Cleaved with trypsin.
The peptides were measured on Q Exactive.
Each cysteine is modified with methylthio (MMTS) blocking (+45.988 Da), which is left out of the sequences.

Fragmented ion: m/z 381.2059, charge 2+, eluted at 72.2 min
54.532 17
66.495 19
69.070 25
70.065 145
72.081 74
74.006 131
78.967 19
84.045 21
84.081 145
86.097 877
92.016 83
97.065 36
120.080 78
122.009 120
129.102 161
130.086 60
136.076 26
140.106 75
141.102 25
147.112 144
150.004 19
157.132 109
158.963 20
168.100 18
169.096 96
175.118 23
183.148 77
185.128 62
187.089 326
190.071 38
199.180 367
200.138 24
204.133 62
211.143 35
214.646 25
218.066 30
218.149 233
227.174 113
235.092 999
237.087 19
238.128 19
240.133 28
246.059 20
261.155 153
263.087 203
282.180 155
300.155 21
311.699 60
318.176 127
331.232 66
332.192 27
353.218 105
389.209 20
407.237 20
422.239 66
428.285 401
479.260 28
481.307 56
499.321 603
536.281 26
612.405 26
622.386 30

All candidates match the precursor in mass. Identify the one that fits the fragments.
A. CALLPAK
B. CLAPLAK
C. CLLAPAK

B, that is, CLAPLAK. Totals of matched b and y ions: 5 for A, 8 for B and 5 for C.

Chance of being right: 0.99
Explained peaks: y1 = 147.11, y2 = 218.15, y3 = 331.23, y4 = 428.29, y4++ = 214.65, y5 = 499.32, y6 = 612.41, b2 = 263.09, y1-H2O = 129.10, y1-NH3 = 130.09, y2-H2O = 200.14, a1 = 122.01, a2 = 235.09, int. AP-CO = 141.10, int. LA-CO = 157.13, int. AP = 169.10, int. PL-CO = 183.15, int. LA = 185.13, int. PL = 211.14, int. LAP = 282.18, int. APLA = 353.22, P immonium = 70.07, K-NH3 immonium = 84.08, L/I immonium = 86.10